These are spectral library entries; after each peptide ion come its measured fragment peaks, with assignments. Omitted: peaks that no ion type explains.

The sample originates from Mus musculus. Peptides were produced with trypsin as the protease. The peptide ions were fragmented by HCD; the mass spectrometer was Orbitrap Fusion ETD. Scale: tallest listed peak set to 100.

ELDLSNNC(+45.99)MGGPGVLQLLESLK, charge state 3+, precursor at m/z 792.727
129.102 28 y1-H2O
130.086 12 y1-NH3
147.113 24 y1
155.081 20 GP internal
173.128 19 LS-CO internal
185.165 13 VL-CO internal
201.123 30 LS internal
212.103 12 GGP internal
213.160 20 VL internal
215.139 35 a2
225.124 15 b2-H2O
229.119 14 LD internal
242.150 15 LQ internal
243.135 16 b2
254.150 18 PGV internal
340.151 20 b3-H2O
347.230 31 y3
358.162 18 b3
458.260 14 y4-H2O
476.272 34 y4
589.358 38 y5
598.869 34 y11(2+)
702.442 54 y6
813.476 25 y7-NH3
830.502 64 y7
917.360 11 b8-H2O
943.586 100 y8
1042.646 14 y9
1099.671 17 y10
1196.724 38 y11
1310.774 31 y13
Match probability: 99%

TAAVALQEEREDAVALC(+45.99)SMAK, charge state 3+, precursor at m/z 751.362
129.102 19 y1-H2O
145.097 42 a2
147.112 24 y1
173.092 51 b2
201.123 100 y2-NH3
244.129 40 b3
585.224 16 y5
733.365 41 b14-H2O(2+)
769.344 24 y7
799.353 22 y14(2+)
863.382 31 y15(2+)
868.411 12 y8
919.929 29 y16(2+)
955.447 75 y17(2+)
1004.979 34 y18(2+)
1040.500 28 y19(2+)
1040.998 53 y19(2+) 13C
Match probability: 99%

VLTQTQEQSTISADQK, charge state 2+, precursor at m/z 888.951
129.102 11 y1-H2O
147.112 16 y1
185.165 39 a2
212.103 13 TQ-H2O internal
213.160 40 b2
215.139 13 LT internal
230.114 45 TQ internal
257.160 12 y2-H2O
258.145 26 y2-NH3
275.172 28 y2
296.198 10 b3-H2O
313.151 10 TQT-H2O internal
314.207 11 b3
331.160 14 TQT internal
390.198 25 y3
424.256 13 b4-H2O
461.235 24 y4
525.302 12 b5-H2O
543.316 10 b5
548.269 100 y5
653.368 11 b6-H2O
661.351 36 y6
762.399 23 y7
774.364 9 y14-NH3(2+)
800.413 11 b7
849.432 57 y8
959.489 9 y9-H2O
960.462 27 y9-NH3
977.490 39 y9
1088.520 12 y10-H2O
1106.536 56 y10
1216.571 9 y11-H2O
1217.567 27 y11-NH3
1234.593 44 y11
1318.611 12 y12-NH3
1335.647 69 y12
1564.738 21 y14
Match probability: 99%

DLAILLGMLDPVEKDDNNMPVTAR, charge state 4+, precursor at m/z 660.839
157.133 4 LA-CO internal
161.074 3 GM-CO internal
169.133 7 PV-CO internal
175.118 7 y1
185.127 7 LA internal
189.068 3 GM internal
197.128 5 PV internal
199.180 9 IL-CO internal
201.122 31 a2
227.174 4 IL internal
229.118 26 b2
272.165 9 y5(2+)
284.197 4 LLG internal
298.176 4 PVT internal
298.213 5 LAI internal
300.155 31 b3
302.154 5 LGM internal
326.171 5 LDP internal
347.203 7 y3
385.245 3 a4
413.239 18 b4
417.181 5 GMLD internal
446.272 5 y4
526.320 13 b5
543.325 100 y5
639.406 4 b6
674.369 7 y6
695.325 5 y12(2+)
696.431 5 b7
784.876 6 y14-NH3(2+)
788.403 4 y7
793.386 33 y14(2+)
809.451 10 b8-H2O
850.900 6 y15(2+)
902.452 5 y8
1001.471 8 y18(2+)
1017.475 5 y9
1132.508 11 y10
1260.598 6 y11
1389.653 4 y12
Match probability: 99%

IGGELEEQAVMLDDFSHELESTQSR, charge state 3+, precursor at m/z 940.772
120.081 35 immonium F
171.113 31 b2
175.119 30 y1
187.071 26 GE internal
215.139 34 EL-CO internal
228.134 44 b3
243.134 74 EL internal
244.093 67 GGE internal
300.157 24 GEL internal
329.184 49 a4
357.178 100 b4
466.234 32 y8-H2O(2+)
578.292 58 y5
707.337 58 y6
718.332 30 y12(2+)
820.422 92 y7
832.389 36 y14(2+)
897.909 76 y15(2+)
898.412 91 y15(2+) 13C
947.443 62 y16(2+)
949.466 83 y8
982.962 68 y17(2+)
1038.490 55 y18-NH3(2+)
1046.991 27 y18(2+)
1086.523 62 y9
1111.523 42 y19(2+)
1167.539 33 y20-NH3(2+)
1173.560 73 y10
1176.036 35 y20(2+)
1176.543 57 y20(2+) 13C
1320.633 37 y11
1435.667 37 y12
1550.688 54 y13
1663.773 41 y14
1794.816 37 y15
Match probability: 99%